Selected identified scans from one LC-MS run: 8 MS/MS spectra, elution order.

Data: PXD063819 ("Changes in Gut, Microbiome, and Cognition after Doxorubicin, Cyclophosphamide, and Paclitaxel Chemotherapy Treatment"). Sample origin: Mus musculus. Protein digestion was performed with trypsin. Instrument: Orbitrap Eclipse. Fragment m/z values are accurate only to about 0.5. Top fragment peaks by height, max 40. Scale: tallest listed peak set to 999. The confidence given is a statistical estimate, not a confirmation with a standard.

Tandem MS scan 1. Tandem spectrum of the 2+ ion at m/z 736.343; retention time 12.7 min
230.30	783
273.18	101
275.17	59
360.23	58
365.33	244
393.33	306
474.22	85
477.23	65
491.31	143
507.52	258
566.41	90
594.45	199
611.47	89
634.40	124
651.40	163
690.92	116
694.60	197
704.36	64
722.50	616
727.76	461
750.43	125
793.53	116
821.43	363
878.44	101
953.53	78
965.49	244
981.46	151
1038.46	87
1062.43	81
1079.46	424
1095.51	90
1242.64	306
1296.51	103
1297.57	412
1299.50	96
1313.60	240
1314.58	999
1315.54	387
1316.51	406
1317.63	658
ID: (tmt)-YNSQVC(cam)GGSDR
ID confidence: confident, 99%
Modifications: a TMT 6/10/11-plex tag on the N-terminus and carbamidomethylation on C6; Intensity explained: 56%; Backbone bonds with an ion: 9 of 10
Peaks accounted for: y2-NH3+ at 273.18, y3-NH3+ at 360.23, a1+ at 365.33, b1+ at 393.33, y5-NH3+ or y9-H2O++ at 474.22, y5+ at 491.31, b2+ at 507.52, a3+ at 566.41, b3+ at 594.45, y6-NH3+ at 634.40, y6+ at 651.40, a4+ at 694.60, b4-H2O+ at 704.36, b4+ at 722.50, precursor-H2O++ at 727.76, y7+ at 750.43, a5+ at 793.53, b5+ at 821.43, y8+ at 878.44, a6+ at 953.53, y9+ at 965.49, b6+ at 981.46, b7+ at 1038.46, y10-NH3+ at 1062.43, y10+ at 1079.46, b8+ at 1095.51, b10+ at 1297.57

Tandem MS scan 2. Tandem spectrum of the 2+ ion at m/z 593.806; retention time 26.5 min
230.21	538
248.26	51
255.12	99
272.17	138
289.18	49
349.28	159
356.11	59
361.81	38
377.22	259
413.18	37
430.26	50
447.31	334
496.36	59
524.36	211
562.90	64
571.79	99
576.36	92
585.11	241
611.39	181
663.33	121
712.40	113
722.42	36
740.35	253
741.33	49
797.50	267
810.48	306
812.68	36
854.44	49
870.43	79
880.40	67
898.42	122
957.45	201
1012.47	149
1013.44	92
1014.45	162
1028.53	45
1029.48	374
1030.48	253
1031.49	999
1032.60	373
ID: (tmt)-FFSEGTNR
ID confidence: confident, 99%
Modifications: a TMT 6/10/11-plex tag on the N-terminus; Intensity explained: 50%; Backbone bonds with an ion: 7 of 7
Peaks accounted for: y2-NH3+ at 272.17, y2+ at 289.18, a1+ at 349.28, b1+ at 377.22, y4-NH3+ at 430.26, y4+ at 447.31, a2+ at 496.36, b2+ at 524.36, y5+ at 576.36, precursor-H2O++ at 585.11, b3+ at 611.39, y6+ at 663.33, a4+ at 712.40, b4-H2O+ at 722.42, b4+ at 740.35, b4+ iso1 at 741.33, b5+ at 797.50, y7+ at 810.48, a6+ at 870.43, b6-H2O+ at 880.40, b6+ at 898.42, b7+ at 1012.47, b7+ iso1 at 1013.44

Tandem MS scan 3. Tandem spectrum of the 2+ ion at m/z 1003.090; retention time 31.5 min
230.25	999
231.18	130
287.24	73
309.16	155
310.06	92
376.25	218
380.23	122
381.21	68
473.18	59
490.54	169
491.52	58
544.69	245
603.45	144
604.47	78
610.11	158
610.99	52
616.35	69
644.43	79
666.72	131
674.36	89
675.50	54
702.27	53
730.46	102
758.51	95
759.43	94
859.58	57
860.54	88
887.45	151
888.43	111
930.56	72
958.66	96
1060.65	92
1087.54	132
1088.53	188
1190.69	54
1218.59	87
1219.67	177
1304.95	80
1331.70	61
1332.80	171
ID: (tmt)-GK(tmt)NEAEMLAINK(tmt)
ID confidence: confident, 99%
Modifications: a TMT 6/10/11-plex tag on the N-terminus, a TMT 6/10/11-plex tag on K2 and a TMT 6/10/11-plex tag on K12; Intensity explained: 39%; Backbone bonds with an ion: 11 of 11
Peaks accounted for: b1+ at 287.24, y1+ at 376.25, y2-NH3+ at 473.18, y2+ at 490.54, y2+ iso1 at 491.52, y3+ at 603.45, b7++ at 610.11, a2+ at 616.35, b2+ at 644.43, y4+ at 674.36, a3+ at 730.46, b3+ at 758.51, a4+ at 859.58, b4+ at 887.45, a5+ at 930.56, b5+ at 958.66, b6+ at 1087.54, a7+ at 1190.69, b7+ at 1218.59, b8+ at 1331.70

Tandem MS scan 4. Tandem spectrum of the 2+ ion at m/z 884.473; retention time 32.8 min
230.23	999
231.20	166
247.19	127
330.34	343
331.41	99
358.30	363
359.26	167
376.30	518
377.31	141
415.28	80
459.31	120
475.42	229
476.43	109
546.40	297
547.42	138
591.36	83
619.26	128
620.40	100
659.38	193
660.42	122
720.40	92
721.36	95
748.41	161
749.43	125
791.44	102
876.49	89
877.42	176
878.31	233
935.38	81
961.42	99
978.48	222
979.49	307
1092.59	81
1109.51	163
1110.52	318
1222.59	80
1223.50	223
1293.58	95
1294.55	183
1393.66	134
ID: (tmt)-QTC(cam)EETMLAVK(tmt)
ID confidence: confident, 99%
Modifications: a TMT 6/10/11-plex tag on the N-terminus, carbamidomethylation on C3 and a TMT 6/10/11-plex tag on K11; Intensity explained: 50%; Backbone bonds with an ion: 10 of 10
Peaks accounted for: a1+ at 330.34, b1+ at 358.30, y1+ at 376.30, y1+ iso1 at 377.31, b2+ at 459.31, y2+ at 475.42, y3+ at 546.40, y3+ iso1 at 547.42, a3+ at 591.36, b3+ at 619.26, y4+ at 659.38, a4+ at 720.40, b4+ at 748.41, b5+ at 877.42, b6-NH3+ at 961.42, b6+ at 978.48, b7+ at 1109.51, b8+ at 1222.59, b9+ at 1293.58, y10-NH3+ at 1393.66

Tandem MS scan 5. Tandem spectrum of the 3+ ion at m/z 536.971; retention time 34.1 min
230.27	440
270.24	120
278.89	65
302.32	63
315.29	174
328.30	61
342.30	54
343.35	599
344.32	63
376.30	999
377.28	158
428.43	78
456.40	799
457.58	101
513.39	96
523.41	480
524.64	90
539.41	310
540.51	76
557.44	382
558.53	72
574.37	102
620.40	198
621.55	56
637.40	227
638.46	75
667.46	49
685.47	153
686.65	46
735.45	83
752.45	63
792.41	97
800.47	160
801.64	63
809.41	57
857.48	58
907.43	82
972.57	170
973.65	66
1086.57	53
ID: (tmt)-IITQDGDNFK(tmt)
ID confidence: confident, 99%
Modifications: a TMT 6/10/11-plex tag on the N-terminus and a TMT 6/10/11-plex tag on K10; Intensity explained: 84%; Backbone bonds with an ion: 9 of 9
Peaks accounted for: a1+ at 315.29, b1+ at 343.35, y1+ at 376.30, y1+ iso1 at 377.28, a2+ at 428.43, b2+ at 456.40, b2+ iso1 at 457.58, y2+ at 523.41, b3-H2O+ at 539.41, b3-H2O+ iso1 at 540.51, b3+ at 557.44, b3+ iso1 at 558.53, y3-NH3+ at 620.40, y3-NH3+ iso1 at 621.55, y3+ at 637.40, y3+ iso1 at 638.46, b4-H2O+ at 667.46, b4+ at 685.47, b4+ iso1 at 686.65, y4-NH3+ at 735.45, y4+ at 752.45, y5-NH3+ at 792.41, b5+ at 800.47, b5+ iso1 at 801.64, y5+ at 809.41, b6+ at 857.48, y6-NH3+ at 907.43, b7+ at 972.57, b7+ iso1 at 973.65, b8+ at 1086.57

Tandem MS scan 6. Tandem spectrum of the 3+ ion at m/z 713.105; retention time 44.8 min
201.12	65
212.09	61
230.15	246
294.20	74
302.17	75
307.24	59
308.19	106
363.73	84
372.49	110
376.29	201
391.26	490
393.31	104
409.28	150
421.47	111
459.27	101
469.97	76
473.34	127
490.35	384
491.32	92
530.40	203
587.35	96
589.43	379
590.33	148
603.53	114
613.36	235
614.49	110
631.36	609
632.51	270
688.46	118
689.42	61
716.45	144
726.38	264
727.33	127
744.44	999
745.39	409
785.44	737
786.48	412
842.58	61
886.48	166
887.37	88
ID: (tmt)-AASATLPPITVTPVVNK(tmt)
ID confidence: confident, 99%
Modifications: a TMT 6/10/11-plex tag on the N-terminus and a TMT 6/10/11-plex tag on K17; Intensity explained: 78%; Backbone bonds with an ion: 11 of 16
Peaks accounted for: y1+ at 376.29, y5++ at 393.31, b3+ at 459.27, b8++ at 469.97, y2-NH3+ at 473.34, y2+ at 490.35, y2+ iso1 at 491.32, b4+ at 530.40, y3+ at 589.43, y3+ iso1 at 590.33, b5-H2O+ at 613.36, b5-H2O+ iso1 at 614.49, b5+ at 631.36, b5+ iso1 at 632.51, y4+ at 688.46, y4+ iso1 at 689.42, a6+ or b13-H2O++ at 716.45, b6-H2O+ at 726.38, b6-H2O+ iso1 at 727.33, b6+ at 744.44, b6+ iso1 at 745.39, y5+ at 785.44, y5+ iso1 at 786.48, y6+ at 886.48, y6+ iso1 at 887.37

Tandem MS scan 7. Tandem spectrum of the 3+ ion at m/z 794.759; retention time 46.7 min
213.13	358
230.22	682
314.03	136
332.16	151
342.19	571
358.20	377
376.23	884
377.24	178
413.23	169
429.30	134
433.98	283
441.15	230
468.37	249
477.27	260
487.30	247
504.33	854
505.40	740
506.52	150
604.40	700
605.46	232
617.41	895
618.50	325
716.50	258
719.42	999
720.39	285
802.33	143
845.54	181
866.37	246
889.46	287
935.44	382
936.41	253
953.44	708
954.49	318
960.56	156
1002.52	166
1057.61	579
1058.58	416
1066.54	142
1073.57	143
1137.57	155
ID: (tmt)-QFVDM(ox)SLATSPDEVLQK(tmt)
ID confidence: confident, 99%
Modifications: a TMT 6/10/11-plex tag on the N-terminus, oxidation on M5 and a TMT 6/10/11-plex tag on K17; Intensity explained: 67%; Backbone bonds with an ion: 14 of 16
Peaks accounted for: b1+ at 358.20, y1+ at 376.23, y1+ iso1 at 377.24, a2+ at 477.27, b2-H2O+ or y2-NH3+ at 487.30, y2+ at 504.33, b3+ at 604.40, b3+ iso1 at 605.46, y3+ at 617.41, y3+ iso1 at 618.50, y4+ at 716.50, b4+ at 719.42, b4+ iso1 at 720.39, y5+ at 845.54, b5+ at 866.37, b6-H2O+ at 935.44, b6+ at 953.44, b6+ iso1 at 954.49, y6+ at 960.56, y7+ at 1057.61, y7+ iso1 at 1058.58, b7+ at 1066.54, b8+ at 1137.57

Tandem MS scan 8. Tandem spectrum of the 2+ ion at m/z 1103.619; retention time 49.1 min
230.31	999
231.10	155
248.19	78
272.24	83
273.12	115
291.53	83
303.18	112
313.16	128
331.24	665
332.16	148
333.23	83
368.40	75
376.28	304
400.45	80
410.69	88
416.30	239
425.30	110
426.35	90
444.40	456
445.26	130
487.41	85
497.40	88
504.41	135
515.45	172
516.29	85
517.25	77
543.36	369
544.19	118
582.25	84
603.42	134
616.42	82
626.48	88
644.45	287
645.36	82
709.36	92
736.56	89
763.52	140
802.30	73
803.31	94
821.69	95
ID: (tmt)-TLVTWEGNTLVC(cam)VQK(tmt)
ID confidence: confident, 99%
Modifications: a TMT 6/10/11-plex tag on the N-terminus, carbamidomethylation on C12 and a TMT 6/10/11-plex tag on K15; Intensity explained: 53%; Backbone bonds with an ion: 8 of 14
Peaks accounted for: a1+ at 303.18, b1+ at 331.24, y1+ at 376.28, a2+ at 416.30, b2+ at 444.40, b2+ iso1 at 445.26, y2+ at 504.41, a3+ at 515.45, b3+ at 543.36, b3+ iso1 at 544.19, y3+ at 603.42, a4+ at 616.42, b4-H2O+ at 626.48, b4+ at 644.45, b4+ iso1 at 645.36, y4+ at 763.52